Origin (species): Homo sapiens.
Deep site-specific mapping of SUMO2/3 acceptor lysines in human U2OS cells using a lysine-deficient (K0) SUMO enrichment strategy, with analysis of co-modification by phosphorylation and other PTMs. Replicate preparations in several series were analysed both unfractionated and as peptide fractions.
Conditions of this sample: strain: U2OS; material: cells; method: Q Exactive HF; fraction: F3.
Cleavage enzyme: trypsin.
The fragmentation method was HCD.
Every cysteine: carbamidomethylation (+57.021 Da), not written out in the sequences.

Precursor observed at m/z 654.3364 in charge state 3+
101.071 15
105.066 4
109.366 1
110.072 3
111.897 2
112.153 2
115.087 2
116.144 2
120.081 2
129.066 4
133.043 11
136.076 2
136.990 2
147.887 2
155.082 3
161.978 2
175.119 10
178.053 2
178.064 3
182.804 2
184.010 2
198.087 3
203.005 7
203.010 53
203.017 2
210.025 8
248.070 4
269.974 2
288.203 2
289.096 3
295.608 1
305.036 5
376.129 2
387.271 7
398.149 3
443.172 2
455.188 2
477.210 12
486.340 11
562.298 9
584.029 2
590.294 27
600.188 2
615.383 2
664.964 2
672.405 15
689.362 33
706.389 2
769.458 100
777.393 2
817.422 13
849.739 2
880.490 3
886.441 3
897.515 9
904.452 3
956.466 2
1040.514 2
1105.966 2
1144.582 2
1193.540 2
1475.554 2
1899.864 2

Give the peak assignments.
175.119 -> y_1 +R, 288.203 -> y_2 +I, 387.271 -> y_3 +V, 486.340 -> y_4 +V, 615.383 -> y_5 +E, 672.405 -> y_6 +G, 769.458 -> y_7 +P, 897.515 -> y_8 +Q, 1144.582 -> y_10 +SC, 477.210 -> b_4, 590.294 -> b_5 +I, 689.362 -> b_6 +V, 817.422 -> b_7 +Q, 904.452 -> b_8 +S, 880.490 -> y_8-NH3, 1040.514 -> y_9-NH3, 886.441 -> b_8-H2O, 562.298 -> a_5, 155.082 -> int. PG, 248.070 -> int. SC, 289.096 -> int. CQ, 376.129 -> int. QSC, 443.172 -> int. CQPG, 101.071 -> Q immonium, 110.072 -> H immonium, 133.043 -> C(cam) immonium

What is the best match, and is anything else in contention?
  [Gln->pyro-Glu]-QIHDIVQSCQPGEVVIR [0.99]